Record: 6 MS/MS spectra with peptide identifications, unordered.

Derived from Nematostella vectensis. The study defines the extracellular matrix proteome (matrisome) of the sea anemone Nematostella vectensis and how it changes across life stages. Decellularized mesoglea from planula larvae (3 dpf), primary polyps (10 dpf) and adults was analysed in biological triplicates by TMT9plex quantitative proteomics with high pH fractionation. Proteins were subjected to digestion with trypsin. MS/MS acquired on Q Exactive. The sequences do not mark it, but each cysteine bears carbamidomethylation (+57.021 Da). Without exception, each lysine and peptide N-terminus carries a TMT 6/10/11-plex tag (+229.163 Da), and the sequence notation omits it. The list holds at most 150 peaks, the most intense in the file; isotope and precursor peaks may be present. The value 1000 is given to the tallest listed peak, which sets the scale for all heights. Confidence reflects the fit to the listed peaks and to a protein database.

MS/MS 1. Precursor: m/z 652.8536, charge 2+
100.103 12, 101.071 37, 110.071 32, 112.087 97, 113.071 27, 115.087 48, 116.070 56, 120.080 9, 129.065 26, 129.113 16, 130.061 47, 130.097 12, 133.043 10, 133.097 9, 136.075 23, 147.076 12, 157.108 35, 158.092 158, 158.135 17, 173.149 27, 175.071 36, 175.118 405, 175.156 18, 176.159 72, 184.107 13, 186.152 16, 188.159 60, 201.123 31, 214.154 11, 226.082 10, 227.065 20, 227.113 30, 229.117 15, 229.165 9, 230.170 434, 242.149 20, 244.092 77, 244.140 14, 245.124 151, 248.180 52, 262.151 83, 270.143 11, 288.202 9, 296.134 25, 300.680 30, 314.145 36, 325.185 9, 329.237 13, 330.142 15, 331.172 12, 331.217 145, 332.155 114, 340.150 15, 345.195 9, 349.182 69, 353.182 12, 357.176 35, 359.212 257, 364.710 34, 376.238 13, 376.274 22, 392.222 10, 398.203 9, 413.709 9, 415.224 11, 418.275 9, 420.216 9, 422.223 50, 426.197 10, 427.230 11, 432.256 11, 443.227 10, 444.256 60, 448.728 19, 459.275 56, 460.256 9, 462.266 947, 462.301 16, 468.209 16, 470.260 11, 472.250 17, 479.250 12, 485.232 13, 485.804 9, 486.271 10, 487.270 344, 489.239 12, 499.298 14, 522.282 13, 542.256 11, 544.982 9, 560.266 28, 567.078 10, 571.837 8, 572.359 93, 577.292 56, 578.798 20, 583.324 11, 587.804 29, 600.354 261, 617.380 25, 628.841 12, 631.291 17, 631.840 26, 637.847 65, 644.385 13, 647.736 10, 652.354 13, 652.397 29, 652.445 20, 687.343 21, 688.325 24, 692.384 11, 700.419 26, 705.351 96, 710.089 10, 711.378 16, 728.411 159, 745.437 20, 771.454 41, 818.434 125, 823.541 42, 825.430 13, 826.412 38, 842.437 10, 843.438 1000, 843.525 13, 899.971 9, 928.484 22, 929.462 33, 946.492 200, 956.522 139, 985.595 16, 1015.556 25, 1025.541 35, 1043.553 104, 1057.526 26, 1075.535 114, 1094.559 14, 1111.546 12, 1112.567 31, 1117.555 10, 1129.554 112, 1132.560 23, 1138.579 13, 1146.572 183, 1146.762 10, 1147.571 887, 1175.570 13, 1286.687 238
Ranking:
  EQIQDLSSR [confident]
Molecular formula: C51[13C]4H94N15[15N]O20 | Theoretical neutral mass: 1303.6935 Da
Explained peaks: 101.071 Imm-Q, 112.087 Imm-R-NH3, 129.113 Imm-R, 147.076 int(SS-CO), 157.108 y1-H2O, 158.092 y1-NH3, 175.071 int(SS), 175.118 y1, 201.123 int(LS), 214.154 int(QI-CO), 229.117 int(DL), 230.170 intact tag, 242.149 int(QI), 244.092 int(QD), 244.140 y2-H2O, 245.124 y2-NH3, 262.151 y2, 331.172 y3-H2O, 331.217 a1, 332.155 y3-NH3, 349.182 y3, 353.182 y6++, 357.176 int(IQD), 359.212 b1, 444.256 y4-H2O, 459.275 a2, 462.266 y4, 470.260 int(IQDL), 485.232 int(QIQD), 487.270 b2, 560.266 y5-NH3, 572.359 a3, 577.292 y5, 583.324 b3-NH3, 600.354 b3, 687.343 y6-H2O, 688.325 y6-NH3, 700.419 a4, 705.351 y6, 728.411 b4, 818.434 y7, 825.430 b5-H2O, 826.412 b5-NH3, 843.438 b5, 928.484 y8-H2O, 929.462 y8-NH3, 946.492 y8, 956.522 b6, 1015.556 a7, 1025.541 b7-H2O, 1043.553 b7, 1112.567 b8-H2O

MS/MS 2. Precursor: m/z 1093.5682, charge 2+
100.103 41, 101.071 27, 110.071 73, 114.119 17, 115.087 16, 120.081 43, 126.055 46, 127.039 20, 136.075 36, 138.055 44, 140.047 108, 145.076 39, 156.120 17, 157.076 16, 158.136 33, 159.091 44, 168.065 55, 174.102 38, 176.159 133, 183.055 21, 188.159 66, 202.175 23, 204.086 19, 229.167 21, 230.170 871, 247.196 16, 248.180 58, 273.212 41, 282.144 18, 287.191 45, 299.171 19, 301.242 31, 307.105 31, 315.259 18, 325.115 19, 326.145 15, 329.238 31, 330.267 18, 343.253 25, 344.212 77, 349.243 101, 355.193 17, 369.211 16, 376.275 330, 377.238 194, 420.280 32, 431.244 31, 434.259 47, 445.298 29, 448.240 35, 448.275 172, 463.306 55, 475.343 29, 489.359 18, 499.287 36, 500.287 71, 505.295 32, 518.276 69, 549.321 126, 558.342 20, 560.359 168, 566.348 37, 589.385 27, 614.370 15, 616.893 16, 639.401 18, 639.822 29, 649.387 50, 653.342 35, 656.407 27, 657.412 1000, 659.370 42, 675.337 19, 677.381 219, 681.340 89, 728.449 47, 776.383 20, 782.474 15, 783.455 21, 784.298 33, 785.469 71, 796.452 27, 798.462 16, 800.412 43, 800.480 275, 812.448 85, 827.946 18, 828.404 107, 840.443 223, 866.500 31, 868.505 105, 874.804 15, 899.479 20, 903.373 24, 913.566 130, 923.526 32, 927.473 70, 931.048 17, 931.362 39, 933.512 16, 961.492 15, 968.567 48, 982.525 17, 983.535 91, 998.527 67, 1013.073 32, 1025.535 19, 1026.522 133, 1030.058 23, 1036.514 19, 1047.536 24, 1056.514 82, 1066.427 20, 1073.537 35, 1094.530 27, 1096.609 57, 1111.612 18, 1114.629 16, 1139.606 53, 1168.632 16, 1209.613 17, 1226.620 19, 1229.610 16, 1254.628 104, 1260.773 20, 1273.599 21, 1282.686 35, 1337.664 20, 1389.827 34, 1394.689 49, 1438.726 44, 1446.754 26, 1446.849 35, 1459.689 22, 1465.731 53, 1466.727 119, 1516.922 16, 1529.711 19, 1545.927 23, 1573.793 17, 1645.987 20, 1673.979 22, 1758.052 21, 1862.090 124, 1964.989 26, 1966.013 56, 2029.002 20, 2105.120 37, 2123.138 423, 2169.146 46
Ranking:
  FATQYWIDM[Oxidation]GAPPSK [confident]
Molecular formula: C96[13C]8H154N20[15N]2O27S | Theoretical neutral mass: 2185.1284 Da
Explained peaks: 101.071 Imm-Q, 120.081 Imm-F, 136.075 Imm-Y, 159.091 Imm-W, 230.170 intact tag, 282.144 int(PPS), 349.243 a1, 376.275 y1, 377.238 b1, 420.280 a2, 445.298 y2-H2O, 448.275 b2, 463.306 y2, 549.321 b3, 560.359 y3, 639.401 y4-H2O, 649.387 a4, 657.412 y4, 659.370 b4-H2O, 677.381 b4, 728.449 y5, 785.469 y6, 812.448 a5, 840.443 b5, 868.505 y7-CH4SO, 983.535 y8-CH4SO, 998.527 a6, 1026.522 b6, 1047.536 y8, 1111.612 a7, 1139.606 b7, 1254.628 b8, 1337.664 b9-CH4SO, 1394.689 b10-CH4SO, 1465.731 b11-CH4SO

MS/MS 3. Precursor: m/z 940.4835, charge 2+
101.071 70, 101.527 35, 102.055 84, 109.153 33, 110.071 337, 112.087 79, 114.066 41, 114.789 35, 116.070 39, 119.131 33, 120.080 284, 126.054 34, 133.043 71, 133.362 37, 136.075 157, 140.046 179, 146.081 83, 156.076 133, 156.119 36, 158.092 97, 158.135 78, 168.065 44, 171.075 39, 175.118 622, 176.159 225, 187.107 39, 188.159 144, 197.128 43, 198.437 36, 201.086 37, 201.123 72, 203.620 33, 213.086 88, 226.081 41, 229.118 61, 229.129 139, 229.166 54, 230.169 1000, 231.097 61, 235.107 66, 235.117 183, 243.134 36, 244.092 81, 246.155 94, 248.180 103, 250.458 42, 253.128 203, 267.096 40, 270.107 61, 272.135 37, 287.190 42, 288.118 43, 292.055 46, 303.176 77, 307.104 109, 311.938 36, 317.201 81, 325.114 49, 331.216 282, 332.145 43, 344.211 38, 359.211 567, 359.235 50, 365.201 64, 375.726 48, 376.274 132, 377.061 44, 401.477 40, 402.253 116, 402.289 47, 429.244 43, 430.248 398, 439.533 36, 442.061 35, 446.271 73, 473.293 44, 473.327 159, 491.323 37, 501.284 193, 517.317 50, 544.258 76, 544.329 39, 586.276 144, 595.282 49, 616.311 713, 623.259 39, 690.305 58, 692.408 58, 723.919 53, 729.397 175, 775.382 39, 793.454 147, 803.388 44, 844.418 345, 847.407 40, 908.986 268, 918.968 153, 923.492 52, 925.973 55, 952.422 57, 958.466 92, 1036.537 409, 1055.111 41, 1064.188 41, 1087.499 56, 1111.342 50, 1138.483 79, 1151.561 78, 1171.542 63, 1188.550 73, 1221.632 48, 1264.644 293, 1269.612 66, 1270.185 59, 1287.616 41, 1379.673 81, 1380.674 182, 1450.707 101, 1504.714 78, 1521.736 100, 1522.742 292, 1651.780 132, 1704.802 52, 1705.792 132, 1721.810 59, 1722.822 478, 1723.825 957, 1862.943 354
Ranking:
  EAADIDNETVFSIAR [confident]
Molecular formula: C78[13C]4H131N20[15N]O29 | Theoretical neutral mass: 1878.9526 Da
Explained peaks: 102.055 Imm-E, 112.087 Imm-R-NH3, 120.080 Imm-F, 158.092 y1-NH3, 175.118 y1, 201.123 int(TV), 213.086 int(ET-H2O), 226.081 int(NE-H2O), 229.118 int(DI), 229.129 y2-NH3, 230.169 intact tag, 231.097 int(ET), 235.107 int(FS), 244.092 int(NE), 246.155 y2, 331.216 a1, 359.211 b1, 359.235 y3, 402.253 a2, 429.244 y4-NH3, 430.248 b2, 446.271 y4, 473.293 a3, 501.284 b3, 616.311 b4, 692.408 y6, 729.397 b5, 793.454 y7, 844.418 b6, 958.466 b7, 1036.537 y9, 1087.499 b8, 1151.561 y10, 1188.550 b9, 1264.644 y11, 1269.612 b10-H2O, 1287.616 b10, 1379.673 y12, 1450.707 y13, 1521.736 b12

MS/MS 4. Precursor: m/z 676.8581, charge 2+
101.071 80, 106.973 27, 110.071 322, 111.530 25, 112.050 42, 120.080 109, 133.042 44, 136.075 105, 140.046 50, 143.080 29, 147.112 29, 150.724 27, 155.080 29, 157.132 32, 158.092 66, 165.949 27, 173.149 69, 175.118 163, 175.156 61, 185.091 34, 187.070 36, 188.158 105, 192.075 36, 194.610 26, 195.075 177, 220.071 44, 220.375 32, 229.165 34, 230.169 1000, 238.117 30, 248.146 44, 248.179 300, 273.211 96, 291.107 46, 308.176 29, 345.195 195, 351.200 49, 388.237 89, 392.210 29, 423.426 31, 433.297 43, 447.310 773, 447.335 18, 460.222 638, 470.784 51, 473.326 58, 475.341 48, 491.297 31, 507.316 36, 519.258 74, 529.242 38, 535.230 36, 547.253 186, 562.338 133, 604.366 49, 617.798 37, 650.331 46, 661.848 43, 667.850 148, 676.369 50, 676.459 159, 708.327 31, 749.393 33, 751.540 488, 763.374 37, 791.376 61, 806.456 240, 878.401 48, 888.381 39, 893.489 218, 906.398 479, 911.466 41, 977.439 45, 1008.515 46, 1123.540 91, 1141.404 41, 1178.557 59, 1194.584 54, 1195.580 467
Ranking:
  DDSPFDAK [confident]
Molecular formula: C54[13C]8H95N11[15N]2O20 | Theoretical neutral mass: 1351.7025 Da
Explained peaks: 120.080 Imm-F, 230.169 intact tag, 345.195 b1, 447.310 y2, 460.222 b2, 519.258 a3, 529.242 b3-H2O, 547.253 b3, 562.338 y3, 667.850 precursor-H2O++, 763.374 a5, 791.376 b5, 806.456 y5, 878.401 a6, 888.381 b6-H2O, 893.489 y6, 906.398 b6, 977.439 b7, 1008.515 y7

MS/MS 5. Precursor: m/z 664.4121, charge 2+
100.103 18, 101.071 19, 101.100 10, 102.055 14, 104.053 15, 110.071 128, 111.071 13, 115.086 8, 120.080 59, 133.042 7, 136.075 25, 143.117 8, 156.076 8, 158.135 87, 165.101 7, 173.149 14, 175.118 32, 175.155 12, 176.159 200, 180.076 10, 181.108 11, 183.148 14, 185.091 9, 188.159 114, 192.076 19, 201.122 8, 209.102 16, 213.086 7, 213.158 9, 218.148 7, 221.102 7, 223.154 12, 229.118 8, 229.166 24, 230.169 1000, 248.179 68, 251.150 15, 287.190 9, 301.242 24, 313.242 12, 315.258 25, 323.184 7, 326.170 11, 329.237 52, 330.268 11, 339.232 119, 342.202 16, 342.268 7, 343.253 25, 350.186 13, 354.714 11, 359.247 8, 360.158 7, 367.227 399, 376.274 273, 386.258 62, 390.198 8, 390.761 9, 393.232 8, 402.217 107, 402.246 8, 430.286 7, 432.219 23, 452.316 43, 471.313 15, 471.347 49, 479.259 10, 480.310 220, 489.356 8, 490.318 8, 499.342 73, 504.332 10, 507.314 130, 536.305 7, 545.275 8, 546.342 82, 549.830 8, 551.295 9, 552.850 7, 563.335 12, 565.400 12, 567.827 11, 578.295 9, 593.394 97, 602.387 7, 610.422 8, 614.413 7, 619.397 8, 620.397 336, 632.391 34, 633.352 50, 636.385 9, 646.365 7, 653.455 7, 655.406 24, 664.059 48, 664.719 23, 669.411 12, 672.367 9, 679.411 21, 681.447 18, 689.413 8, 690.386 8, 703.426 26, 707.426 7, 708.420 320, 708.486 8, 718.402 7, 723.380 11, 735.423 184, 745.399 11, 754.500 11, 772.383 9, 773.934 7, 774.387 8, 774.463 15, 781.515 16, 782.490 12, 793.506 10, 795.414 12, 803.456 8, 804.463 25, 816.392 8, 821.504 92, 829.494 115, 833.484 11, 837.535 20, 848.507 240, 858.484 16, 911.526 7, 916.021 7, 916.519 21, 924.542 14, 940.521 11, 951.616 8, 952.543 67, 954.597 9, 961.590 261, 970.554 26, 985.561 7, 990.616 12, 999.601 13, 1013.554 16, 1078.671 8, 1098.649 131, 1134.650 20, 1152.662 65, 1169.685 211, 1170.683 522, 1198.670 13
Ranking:
  HLLDLMK [confident]
Molecular formula: C55[13C]8H108N12[15N]2O14S | Theoretical neutral mass: 1326.8099 Da
Explained peaks: 104.053 Imm-M, 110.071 Imm-H, 201.122 int(LD-CO), 229.118 int(LD), 230.169 intact tag, 339.232 a1, 342.202 int(LLD), 354.714 b4++, 359.247 y1-NH3, 360.158 int(DLM), 367.227 b1, 376.274 y1, 402.246 b5-H2O++, 452.316 a2, 480.310 b2, 507.314 y2, 565.400 a3, 593.394 b3, 602.387 y3-H2O, 620.397 y3, 655.406 precursor-H2O++, 708.420 b4, 718.402 y4-NH3, 735.423 y4, 793.506 a5, 821.504 b5, 848.507 y5, 952.543 b6, 961.590 y6

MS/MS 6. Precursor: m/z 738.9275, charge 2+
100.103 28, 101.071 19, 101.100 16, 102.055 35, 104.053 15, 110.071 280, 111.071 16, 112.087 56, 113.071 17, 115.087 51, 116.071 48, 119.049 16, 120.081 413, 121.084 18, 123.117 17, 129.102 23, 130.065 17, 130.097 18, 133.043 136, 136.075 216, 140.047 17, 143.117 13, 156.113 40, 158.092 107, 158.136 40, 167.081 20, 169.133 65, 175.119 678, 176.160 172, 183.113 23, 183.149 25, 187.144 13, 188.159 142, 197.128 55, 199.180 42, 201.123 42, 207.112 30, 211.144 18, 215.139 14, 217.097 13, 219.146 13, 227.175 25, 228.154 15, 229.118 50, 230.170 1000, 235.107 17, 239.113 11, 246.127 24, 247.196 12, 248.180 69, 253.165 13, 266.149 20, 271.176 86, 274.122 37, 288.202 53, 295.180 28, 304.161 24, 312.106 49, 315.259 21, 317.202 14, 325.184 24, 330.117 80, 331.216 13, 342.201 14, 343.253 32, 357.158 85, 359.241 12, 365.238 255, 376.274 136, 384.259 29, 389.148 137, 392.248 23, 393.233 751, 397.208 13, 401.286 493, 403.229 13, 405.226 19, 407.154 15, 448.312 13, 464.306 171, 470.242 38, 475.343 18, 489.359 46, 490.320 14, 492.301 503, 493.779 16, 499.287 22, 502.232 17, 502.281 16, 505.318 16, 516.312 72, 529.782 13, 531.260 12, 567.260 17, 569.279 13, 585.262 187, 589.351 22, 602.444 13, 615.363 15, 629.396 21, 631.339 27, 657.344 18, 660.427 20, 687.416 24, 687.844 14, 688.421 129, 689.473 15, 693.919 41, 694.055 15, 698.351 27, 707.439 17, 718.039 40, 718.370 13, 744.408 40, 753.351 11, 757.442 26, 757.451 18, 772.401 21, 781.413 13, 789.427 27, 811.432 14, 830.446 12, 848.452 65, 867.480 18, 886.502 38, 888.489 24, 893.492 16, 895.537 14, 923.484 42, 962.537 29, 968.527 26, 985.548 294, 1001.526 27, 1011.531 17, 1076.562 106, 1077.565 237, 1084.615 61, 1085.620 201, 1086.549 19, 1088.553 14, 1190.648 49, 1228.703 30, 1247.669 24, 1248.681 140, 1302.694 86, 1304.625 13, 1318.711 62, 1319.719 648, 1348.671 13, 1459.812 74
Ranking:
  YVPVCLDLLR [confident]
Molecular formula: C65[13C]4H114N15[15N]O17S | Theoretical neutral mass: 1475.8373 Da
Explained peaks: 112.087 Imm-R-NH3, 133.043 Imm-C(cam), 136.075 Imm-Y, 158.092 y1-NH3, 169.133 int(VP-CO), 175.119 y1, 197.128 int(VP), 199.180 int(LL-CO), 201.123 int(LD-CO), 227.175 int(LL), 229.118 int(LD), 230.170 intact tag, 246.127 int(CL-CO), 271.176 y2-NH3, 274.122 int(CL), 288.202 y2, 342.201 int(LDL), 357.158 int(PVC), 365.238 a1, 384.259 y3-NH3, 389.148 int(CLD), 393.233 b1, 401.286 y3, 464.306 a2, 470.242 int(PVCL), 492.301 b2, 499.287 y4-NH3, 502.232 int(CLDL), 516.312 y4, 589.351 b3, 629.396 y5, 660.427 a4, 688.421 b4, 698.351 int(PVCLDL), 772.401 y6-NH3, 789.427 y6, 830.446 b5-H2O, 848.452 b5, 888.489 y7, 968.527 y8-NH3, 985.548 y8, 1076.562 b7, 1084.615 y9